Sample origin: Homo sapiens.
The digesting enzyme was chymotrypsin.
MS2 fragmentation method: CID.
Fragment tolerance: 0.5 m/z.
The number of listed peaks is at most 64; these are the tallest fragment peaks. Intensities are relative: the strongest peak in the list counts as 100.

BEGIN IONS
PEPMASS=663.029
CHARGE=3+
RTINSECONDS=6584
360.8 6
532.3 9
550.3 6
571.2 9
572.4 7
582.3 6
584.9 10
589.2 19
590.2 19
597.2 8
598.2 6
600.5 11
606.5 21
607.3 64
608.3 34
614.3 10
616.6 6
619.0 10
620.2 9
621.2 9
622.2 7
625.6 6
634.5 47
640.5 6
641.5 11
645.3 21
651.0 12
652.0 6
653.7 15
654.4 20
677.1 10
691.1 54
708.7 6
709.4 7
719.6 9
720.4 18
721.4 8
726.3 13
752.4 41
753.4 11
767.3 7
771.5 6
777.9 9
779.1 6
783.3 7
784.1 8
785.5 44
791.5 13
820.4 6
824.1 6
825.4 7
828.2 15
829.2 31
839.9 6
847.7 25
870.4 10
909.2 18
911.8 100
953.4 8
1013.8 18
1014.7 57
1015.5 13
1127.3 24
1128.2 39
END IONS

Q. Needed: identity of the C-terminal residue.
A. Phenylalanine, F.

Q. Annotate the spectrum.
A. 550.3 = y4 | 607.3 = y5 +G | 720.4 = y6 +L | 360.8 = y6++ | 829.2 = y15++ | 909.2 = y16++ +C(cam) | 606.5 = y16+++ | 584.9 = b11++ | 634.5 = b12++ +V | 691.1 = b13++ +L | 719.6 = b14++ +G | 847.7 = b16++ +KQ | 911.8 = b17++ +Q | 532.3 = y4-H2O | 589.2 = y5-H2O | 771.5 = y14-H2O++ | 721.4 = y6 M+1

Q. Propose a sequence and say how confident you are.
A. AVC(cam)PDLKVDLGVLGKQQF (99%)